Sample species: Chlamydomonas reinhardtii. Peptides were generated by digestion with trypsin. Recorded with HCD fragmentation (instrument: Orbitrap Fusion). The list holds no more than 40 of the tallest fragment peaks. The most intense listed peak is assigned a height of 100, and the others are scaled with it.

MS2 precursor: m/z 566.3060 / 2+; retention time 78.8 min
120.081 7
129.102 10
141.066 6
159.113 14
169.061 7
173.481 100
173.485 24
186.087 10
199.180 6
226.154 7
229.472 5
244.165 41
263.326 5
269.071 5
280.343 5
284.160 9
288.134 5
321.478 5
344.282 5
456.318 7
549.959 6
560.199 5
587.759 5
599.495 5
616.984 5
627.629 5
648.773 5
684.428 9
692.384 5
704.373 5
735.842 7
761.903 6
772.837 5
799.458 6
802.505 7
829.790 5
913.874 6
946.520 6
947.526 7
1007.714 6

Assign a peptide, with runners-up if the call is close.
ANFDEVLVPK (prob. 0.99)

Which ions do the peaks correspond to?
120.081: Imm-F, 129.102: y1-H2O, 169.061: b2-NH3, 186.087: b2, 226.154: y2-H2O, 244.165: y2, 456.318: y4, 560.199: b5-NH3, 684.428: y6, 799.458: y7, 946.520: y8, 947.526: y8 13C

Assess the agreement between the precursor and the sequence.
That is an error of +0.2 ppm, since the calculated m/z is 566.3059.

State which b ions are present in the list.
b2.

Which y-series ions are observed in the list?
y2, y4, y6, y7 and y8.